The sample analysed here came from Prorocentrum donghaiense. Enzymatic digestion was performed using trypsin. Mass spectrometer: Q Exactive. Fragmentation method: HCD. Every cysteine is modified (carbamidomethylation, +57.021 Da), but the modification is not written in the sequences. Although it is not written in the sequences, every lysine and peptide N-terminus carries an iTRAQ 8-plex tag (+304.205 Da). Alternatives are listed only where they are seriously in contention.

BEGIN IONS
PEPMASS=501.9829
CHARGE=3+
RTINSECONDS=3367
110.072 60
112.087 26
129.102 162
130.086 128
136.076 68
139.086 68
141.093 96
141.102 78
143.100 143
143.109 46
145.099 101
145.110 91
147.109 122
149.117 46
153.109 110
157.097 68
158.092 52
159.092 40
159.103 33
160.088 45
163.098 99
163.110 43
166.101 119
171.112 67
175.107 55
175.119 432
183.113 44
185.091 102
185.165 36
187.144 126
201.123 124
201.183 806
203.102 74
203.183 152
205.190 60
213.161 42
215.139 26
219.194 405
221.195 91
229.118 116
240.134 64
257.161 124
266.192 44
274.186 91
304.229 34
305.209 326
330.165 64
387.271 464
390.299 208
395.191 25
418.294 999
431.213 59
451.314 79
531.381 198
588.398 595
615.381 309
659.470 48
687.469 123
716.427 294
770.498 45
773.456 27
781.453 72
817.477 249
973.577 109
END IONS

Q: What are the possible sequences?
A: IIGVTTLDIVR
How sure: secure, 99%

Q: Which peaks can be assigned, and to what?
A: Imm-R-NH3 = 112.09, int GV-CO = 129.10, int GV = 157.10, y1-NH3 = 158.09, int IG = 171.11, int TT-CO = 175.11, y1 = 175.12, int VT-H2O = 183.11, int TT-H2O = 185.09, int IV-CO = 185.17, int TL-CO = 187.14, int VT = 201.12, int TT = 203.10, int IV = 213.16, int TL = 215.14, int LD = 229.12, y2-NH3 = 257.16, y2 = 274.19, int TLD = 330.17, y3 = 387.27, a1 = 390.30, b1 = 418.29, int TTLD = 431.21, b2 = 531.38, b3 = 588.40, y5 = 615.38, a4 = 659.47, b4 = 687.47, y6 = 716.43, b5-H2O = 770.50, y7 = 817.48, y9 = 973.58

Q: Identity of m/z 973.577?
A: m/z 973.577 is identified as y9, representing the last 9 residues (GVTTLDIVR), charge 1+.

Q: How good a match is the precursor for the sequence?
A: From the calculated m/z, 501.9852, an error of -4.7 ppm follows.